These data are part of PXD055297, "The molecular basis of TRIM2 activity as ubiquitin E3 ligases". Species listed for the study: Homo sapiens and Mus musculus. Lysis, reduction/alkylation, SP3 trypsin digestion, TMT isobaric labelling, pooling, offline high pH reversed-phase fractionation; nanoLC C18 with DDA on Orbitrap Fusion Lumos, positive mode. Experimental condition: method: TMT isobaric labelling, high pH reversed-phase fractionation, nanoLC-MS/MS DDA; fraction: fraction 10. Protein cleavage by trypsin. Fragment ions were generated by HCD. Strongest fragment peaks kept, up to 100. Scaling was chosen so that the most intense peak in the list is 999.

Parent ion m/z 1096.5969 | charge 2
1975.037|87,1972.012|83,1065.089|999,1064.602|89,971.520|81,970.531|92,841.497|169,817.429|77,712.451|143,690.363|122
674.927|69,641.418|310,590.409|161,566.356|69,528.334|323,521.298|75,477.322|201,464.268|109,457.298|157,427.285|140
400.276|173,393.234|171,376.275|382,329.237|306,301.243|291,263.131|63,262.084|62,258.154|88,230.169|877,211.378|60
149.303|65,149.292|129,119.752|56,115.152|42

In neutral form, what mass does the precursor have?
Using (m/z − 1.00728) × 2, the mass is 2191.179 Da.

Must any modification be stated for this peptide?
Yes, as follows: a TMT 6/10/11-plex tag on the N-terminus, oxidation on M10 and a TMT 6/10/11-plex tag on K17.

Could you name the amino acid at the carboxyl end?
It is lysine (K).

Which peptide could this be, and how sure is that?
(tmt)-VAGALAEEGM(ox)GLEEITK(tmt)
ID confidence: almost certain, 99%

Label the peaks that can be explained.
* 230.169 = tag ion
* 376.275 = y1
* 528.334 = b4
* 641.418 = b5
* 329.237 = b1
* 301.243 = a1
* 477.322 = y2
* 400.276 = b2
* 841.497 = b7
* 590.409 = y3
* 457.298 = b3
* 712.451 = b6
* 970.531 = b8
* 1064.602 = precursor-CH4SO^2
* 262.084 = int GM(ox)G

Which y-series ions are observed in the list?
y1, y2 and y3.

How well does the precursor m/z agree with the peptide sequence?
Error -0.9 ppm vs. calculated m/z 1096.5979.

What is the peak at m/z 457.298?
The identity of the m/z 457.298 peak is b3: the first 3 residues (VAG), charge 1+.

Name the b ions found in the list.
b1, b2, b3, b4, b5, b6, b7 and b8.